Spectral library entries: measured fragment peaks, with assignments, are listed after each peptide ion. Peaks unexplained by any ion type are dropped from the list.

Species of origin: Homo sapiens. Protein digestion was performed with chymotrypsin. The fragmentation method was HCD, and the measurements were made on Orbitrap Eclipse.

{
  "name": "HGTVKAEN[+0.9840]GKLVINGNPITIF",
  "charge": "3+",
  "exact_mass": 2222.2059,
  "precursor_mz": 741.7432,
  "mz_values": [817.939,817.438,294.181,964.525,808.929,964.025,279.170,838.407,674.886,120.080,312.192,618.342,166.086,723.388,195.087,973.028,395.204,808.434,419.707,865.967,922.508,1235.679,568.812,731.908],
  "intensity_values": [1000,910,573,439,328,259,251,223,191,180,178,154,148,145,135,125,109,106,101,97,94,92,75,73],
  "ion": ["b16++ isotope","b16++","internal PIT-H2O","b19-NH3++","b16-NH3++","b19-H2O++","y2","b8","b13++","imm F","internal PIT","b12++","y1","b7","b2","b19++","b4","b16-H2O++","b8++","b17++","b18++","b12","b11++","b14++"]
}
Confidence: confident

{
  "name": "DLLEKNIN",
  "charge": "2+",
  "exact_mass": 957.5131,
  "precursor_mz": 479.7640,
  "mz_values": [201.123,229.118,617.327,133.061,488.282,485.274,730.411,240.135,713.389,471.255,246.146,215.139,600.308,372.189,228.134,342.202,365.712,258.145,360.190,581.333,243.133,696.354,371.232],
  "intensity_values": [1000,192,161,158,146,145,131,88,88,64,61,60,52,49,45,43,41,33,33,33,32,32,31],
  "ion": ["a2","b2","y5","y1","y4","internal LEKN","y6","internal EK-H2O","b6","precursor-NH3++","y2","internal LE-CO","y5-NH3","internal EKN","y2-H2O","b3","y6++","internal EK","y3","b5-H2O","internal LE","b6-NH3","internal LEK"]
}
Confidence: confident

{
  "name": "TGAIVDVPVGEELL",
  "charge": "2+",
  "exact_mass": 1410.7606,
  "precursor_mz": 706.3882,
  "mz_values": [756.415,512.235,557.294,656.362,230.113,254.150,383.193,343.197,625.321,159.077,316.114,442.266,245.186,315.203,638.356,539.287,628.370,132.102,1167.581,1038.551,855.472,753.412,414.274,429.198,529.298],
  "intensity_values": [1000,953,763,618,581,466,460,398,387,375,367,335,328,308,243,240,174,171,155,144,114,110,105,101,100],
  "ion": ["y7","internal PVGEE","b6","b7","b3","internal PVG","internal PVGE","b4","internal PVGEEL","b2","internal GEE","b5","y2","a4","b7-H2O","b6-H2O","a7","y1","b12","b11","y8","b8","a5","internal GEEL","a6"]
}
Confidence: confident